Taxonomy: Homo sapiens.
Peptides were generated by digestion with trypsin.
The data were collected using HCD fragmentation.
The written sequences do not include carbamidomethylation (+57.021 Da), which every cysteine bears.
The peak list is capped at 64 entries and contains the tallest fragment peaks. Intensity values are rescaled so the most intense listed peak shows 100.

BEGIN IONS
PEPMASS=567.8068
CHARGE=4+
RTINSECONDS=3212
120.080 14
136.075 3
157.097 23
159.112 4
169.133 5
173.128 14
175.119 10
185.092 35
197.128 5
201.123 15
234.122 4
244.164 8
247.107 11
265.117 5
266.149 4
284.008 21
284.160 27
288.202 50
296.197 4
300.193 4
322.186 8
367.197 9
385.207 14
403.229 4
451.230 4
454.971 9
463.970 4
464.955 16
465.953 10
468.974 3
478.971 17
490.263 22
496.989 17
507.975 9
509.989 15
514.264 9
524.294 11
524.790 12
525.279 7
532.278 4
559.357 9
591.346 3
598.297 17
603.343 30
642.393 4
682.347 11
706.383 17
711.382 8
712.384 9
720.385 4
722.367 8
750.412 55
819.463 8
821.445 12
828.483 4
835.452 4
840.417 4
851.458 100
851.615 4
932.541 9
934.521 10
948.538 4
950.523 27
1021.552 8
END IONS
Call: [+42.0106]-DLDSYLKTRSPVTFLSDLR (0.90)
Mods: acetylation on the N-terminus
Chemical formula: C101H162N26O33
Calculated monoisotopic mass: 2267.1798 Da
Error: +8.1 ppm
Share of listed intensity explained: 45%
Protein: CCR4-NOT transcription complex subunit 1 (CNOT1, A5YKK6)
Position in protein: 2179-2197
Species: Homo sapiens
Observed mass: 2267.198 Da
Residues whose order the peaks leave open: D1-S10
Fragment matches: 120.08 immonium F, 136.08 immonium Y, 175.12 y1, 266.15 internal SPV-H2O, 284.16 internal SPV, 288.20 y2, 367.20 y6-NH3^2+, 385.21 internal SPVT, 403.23 y3, 490.26 y4, 524.29 y9^2+, 603.34 y5, 750.41 y6, 851.46 y7, 950.52 y8